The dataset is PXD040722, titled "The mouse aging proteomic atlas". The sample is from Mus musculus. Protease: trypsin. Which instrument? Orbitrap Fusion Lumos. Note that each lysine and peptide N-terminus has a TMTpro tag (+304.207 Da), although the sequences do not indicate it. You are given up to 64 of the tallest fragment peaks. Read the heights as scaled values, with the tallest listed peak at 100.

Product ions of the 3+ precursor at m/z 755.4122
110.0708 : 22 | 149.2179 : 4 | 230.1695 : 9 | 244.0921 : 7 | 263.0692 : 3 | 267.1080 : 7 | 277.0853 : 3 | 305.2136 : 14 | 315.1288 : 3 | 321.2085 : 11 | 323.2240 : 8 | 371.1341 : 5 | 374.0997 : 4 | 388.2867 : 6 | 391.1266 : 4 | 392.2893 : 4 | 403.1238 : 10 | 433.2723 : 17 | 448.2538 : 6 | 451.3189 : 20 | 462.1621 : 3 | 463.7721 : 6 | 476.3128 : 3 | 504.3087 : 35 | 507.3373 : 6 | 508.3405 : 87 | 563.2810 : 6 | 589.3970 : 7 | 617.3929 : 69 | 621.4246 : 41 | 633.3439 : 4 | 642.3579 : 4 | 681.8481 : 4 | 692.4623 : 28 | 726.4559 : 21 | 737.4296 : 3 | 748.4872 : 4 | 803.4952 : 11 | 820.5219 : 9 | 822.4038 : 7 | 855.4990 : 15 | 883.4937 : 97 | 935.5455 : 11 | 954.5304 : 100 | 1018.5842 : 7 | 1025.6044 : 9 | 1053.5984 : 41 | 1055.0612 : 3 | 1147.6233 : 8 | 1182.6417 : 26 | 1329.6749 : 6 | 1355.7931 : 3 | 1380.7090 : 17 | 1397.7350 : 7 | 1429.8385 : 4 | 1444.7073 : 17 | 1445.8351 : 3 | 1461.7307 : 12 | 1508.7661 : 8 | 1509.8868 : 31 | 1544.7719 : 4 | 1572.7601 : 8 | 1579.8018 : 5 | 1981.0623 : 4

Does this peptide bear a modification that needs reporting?
Yes, it is modified: oxidation on M9.

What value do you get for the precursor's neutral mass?
First m/z − 1.00728, then × 3: 2263.215 Da.

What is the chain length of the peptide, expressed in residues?
It has 15 residues.

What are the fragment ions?
y1 +K at 451.3189, y2 +G at 508.3405, y3 +I at 621.4246, y4 +A at 692.4623, y5 +Q at 820.5219, y6 +D at 935.5455, b1 +Q at 433.2723, b2 +A at 504.3087, b3 +L at 617.3929, b5 +HE at 883.4937, b6 +A at 954.5304, b7 +V at 1053.5984, b8 +E at 1182.6417, b9 +M(ox) at 1329.6749, b10 +D at 1444.7073, b11 +Q at 1572.7601, b12++ +A at 822.4038, y5-NH3 at 803.4952, y7-CH4SO at 1018.5842, y8-CH4SO at 1147.6233, b4-NH3 at 737.4296, b10-CH4SO at 1380.7090, b11-CH4SO at 1508.7661, b12-CH4SO at 1579.8018, a2 at 476.3128, a3 at 589.3970, a5 at 855.4990, a7 at 1025.6044, a11 at 1544.7719, internal DQ at 244.0921, internal M(ox)D at 263.0692, internal HE at 267.1080, internal EM(ox) at 277.0853, internal DQA at 315.1288, internal M(ox)DQ at 391.1266, internal M(ox)DQA at 462.1621, Imm-H at 110.0708, tag ion at 305.2136

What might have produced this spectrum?
QALHEAVEM(ox)DQAIGK - 99%